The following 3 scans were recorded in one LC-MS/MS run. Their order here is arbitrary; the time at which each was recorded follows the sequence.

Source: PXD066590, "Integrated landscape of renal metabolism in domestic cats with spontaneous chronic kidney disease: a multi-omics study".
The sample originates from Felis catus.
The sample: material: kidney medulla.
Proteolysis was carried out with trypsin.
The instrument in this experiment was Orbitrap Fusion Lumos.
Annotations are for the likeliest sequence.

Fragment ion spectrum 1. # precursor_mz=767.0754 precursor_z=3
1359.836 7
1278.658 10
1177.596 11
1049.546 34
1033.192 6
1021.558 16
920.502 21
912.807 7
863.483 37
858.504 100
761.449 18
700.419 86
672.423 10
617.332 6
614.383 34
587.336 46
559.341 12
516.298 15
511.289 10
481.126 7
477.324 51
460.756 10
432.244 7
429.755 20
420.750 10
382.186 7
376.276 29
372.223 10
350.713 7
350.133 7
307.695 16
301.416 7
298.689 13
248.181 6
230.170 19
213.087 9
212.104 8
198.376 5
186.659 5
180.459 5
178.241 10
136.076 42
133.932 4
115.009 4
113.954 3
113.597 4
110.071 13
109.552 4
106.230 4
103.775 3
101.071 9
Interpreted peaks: y1 = 376.276, y2 = 477.324, y3 = 614.383, y3++ = 307.695, y4 = 761.449, y5 = 858.504, y5++ = 429.755, y6 = 1021.558, y6++ = 511.289, b3 = 516.298, b4 = 587.336, b5 = 700.419, b6 = 863.483, b7 = 920.502, b8 = 1049.546, b9 = 1177.596, b10 = 1278.658, y3-H2O++ = 298.689, y4-H2O++ = 372.223, y5-H2O++ = 420.750, y8-NH3++ = 617.332, a4 = 559.341, a5 = 672.423, YGE internal = 350.133, PFH internal = 382.186, imm(Q) = 101.071, imm(H) = 110.071, imm(Y) = 136.076, cleaved tag = 230.170
Possible peptides:
  (tmt)-TANAIYGEQTYPFHTK(tmt) | 0.99
Elution time: 74.6 minutes

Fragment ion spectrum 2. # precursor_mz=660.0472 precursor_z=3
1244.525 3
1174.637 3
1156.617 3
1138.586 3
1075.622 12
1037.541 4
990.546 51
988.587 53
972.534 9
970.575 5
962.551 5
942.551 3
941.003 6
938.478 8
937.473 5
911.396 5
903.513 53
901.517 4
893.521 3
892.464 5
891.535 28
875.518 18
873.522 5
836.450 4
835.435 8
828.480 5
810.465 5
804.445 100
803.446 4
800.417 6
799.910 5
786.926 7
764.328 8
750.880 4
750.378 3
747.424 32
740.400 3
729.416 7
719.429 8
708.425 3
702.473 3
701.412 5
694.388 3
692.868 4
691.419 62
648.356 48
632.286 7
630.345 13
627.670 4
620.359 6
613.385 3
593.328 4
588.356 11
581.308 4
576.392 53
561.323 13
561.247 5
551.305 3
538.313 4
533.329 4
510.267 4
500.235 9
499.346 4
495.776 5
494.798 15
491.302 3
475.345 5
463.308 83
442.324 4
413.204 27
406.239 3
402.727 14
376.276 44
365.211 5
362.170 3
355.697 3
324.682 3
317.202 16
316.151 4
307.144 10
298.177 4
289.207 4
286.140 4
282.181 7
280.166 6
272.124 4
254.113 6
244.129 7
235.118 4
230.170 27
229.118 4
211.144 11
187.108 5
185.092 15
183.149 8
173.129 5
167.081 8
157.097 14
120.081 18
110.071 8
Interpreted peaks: y1 = 376.276, y2 = 463.308, y3 = 576.392, y4 = 691.419, y6 = 891.535, y7 = 988.587, y7++ = 494.798, y8 = 1075.622, y8++ = 538.313, b1 = 317.202, b3 = 561.323, b4 = 648.356, b5 = 747.424, b6 = 804.445, b7 = 903.513, b8 = 990.546, b10 = 1174.637, y6-H2O = 873.522, y7-H2O = 970.575, b4-H2O = 630.345, b5-H2O = 729.416, b8-H2O = 972.534, b10-H2O = 1156.617, a1 = 289.207, a3 = 533.329, a4 = 620.359, a5 = 719.429, a7 = 875.518, a8 = 962.551, VG internal = 157.097, SP-H2O internal = 167.081, SP internal = 185.092, SV internal = 187.108, LD internal = 229.118, SVG internal = 244.129, SPS-H2O internal = 254.113, SPS internal = 272.124, PSL-H2O internal = 280.166, PSL internal = 298.177, SLD internal = 316.151, PSLD internal = 413.204, imm(F) = 120.081, cleaved tag = 230.170
Possible peptides:
  (tmt)-SPFSVGVSPSLDLSK(tmt) | 0.99
Probable second peptide in the scan: (tmt)-VIGNQSLVNELAFTSR/3 at m/z 659.70, with b2 = 442.324, b3 = 499.346, y4 = 510.267, y5 = 581.308, b4 = 613.385, y6 = 694.388, b6 = 828.480, y8 = 937.473
Elution time: 136.3 minutes

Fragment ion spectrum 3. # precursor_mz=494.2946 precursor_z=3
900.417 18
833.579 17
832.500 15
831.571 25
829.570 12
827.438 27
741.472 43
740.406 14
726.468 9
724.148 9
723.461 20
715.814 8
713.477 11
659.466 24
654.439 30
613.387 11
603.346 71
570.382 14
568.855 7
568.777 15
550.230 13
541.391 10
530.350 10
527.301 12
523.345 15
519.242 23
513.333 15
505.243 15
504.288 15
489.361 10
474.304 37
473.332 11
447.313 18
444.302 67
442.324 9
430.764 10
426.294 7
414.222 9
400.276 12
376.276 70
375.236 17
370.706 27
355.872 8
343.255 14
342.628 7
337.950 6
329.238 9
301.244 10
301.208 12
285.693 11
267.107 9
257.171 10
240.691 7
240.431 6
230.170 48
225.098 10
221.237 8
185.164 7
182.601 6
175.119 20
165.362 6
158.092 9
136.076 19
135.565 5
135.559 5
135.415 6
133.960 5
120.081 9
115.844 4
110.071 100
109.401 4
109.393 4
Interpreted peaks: y1 = 175.119, y3 = 375.236, y4 = 474.304, y5 = 603.346, y6 = 740.406, y6++ = 370.706, y7 = 827.438, y7++ = 414.222, b1 = 343.255, b2 = 444.302, b4 = 654.439, b5 = 741.472, b7++ = 504.288, y1-NH3 = 158.092, b2-H2O = 426.294, b3-H2O = 523.345, b5-H2O = 723.461, b6-H2O++ = 430.764, a5 = 713.477, SH internal = 225.098, HE internal = 267.107, imm(H) = 110.071, cleaved tag = 230.170
Possible peptides:
  (tmt)-LTPLSHEVISR | 0.99
Elution time: 46.3 minutes